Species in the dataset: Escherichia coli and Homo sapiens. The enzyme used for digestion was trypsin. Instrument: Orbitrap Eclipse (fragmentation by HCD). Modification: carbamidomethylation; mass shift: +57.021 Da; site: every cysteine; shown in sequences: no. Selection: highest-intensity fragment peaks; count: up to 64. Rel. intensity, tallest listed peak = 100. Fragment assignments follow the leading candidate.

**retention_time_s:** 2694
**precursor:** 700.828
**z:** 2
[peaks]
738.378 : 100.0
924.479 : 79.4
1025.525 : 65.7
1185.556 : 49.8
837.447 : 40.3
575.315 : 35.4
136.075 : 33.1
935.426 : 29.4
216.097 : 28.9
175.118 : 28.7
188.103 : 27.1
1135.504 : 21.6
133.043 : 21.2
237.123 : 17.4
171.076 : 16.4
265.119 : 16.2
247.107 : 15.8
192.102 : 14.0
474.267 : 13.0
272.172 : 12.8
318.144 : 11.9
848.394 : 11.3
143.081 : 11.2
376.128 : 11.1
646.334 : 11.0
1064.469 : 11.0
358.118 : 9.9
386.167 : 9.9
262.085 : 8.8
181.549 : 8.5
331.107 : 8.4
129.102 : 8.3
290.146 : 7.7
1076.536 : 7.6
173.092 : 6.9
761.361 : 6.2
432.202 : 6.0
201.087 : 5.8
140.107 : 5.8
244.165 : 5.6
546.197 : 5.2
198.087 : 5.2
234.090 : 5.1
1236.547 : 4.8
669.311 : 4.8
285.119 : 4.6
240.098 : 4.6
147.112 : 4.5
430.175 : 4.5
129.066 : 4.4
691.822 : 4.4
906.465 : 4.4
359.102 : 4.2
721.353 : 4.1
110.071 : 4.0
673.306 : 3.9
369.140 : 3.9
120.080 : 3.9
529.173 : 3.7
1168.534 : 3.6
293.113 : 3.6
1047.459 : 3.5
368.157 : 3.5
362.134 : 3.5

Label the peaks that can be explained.
738.378,y5
924.479,y7
1025.525,y8
1185.556,y9
837.447,y6
575.315,y4
136.075,imm Y
216.097,b2
175.118,y1
188.103,a2
133.043,imm C(cam)
237.123,internal YT-CO
265.119,internal YT
247.107,internal YT-H2O
474.267,y3
376.128,b3
358.118,b3-H2O
262.085,internal TC
290.146,y2
546.197,b5-H2O
198.087,b2-H2O
234.090,internal TC-CO
691.822,prec-H2O²⁺
906.465,y7-H2O
359.102,b3-NH3
721.353,y5-NH3
1168.534,y9-NH3

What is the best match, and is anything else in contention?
{"NTCTSVYTK[+56.0262]DR": "good"}

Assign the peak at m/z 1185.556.
Ion y9 is the peak at m/z 1185.556: the last 9 residues (CTSVYTKDR), charge 1+.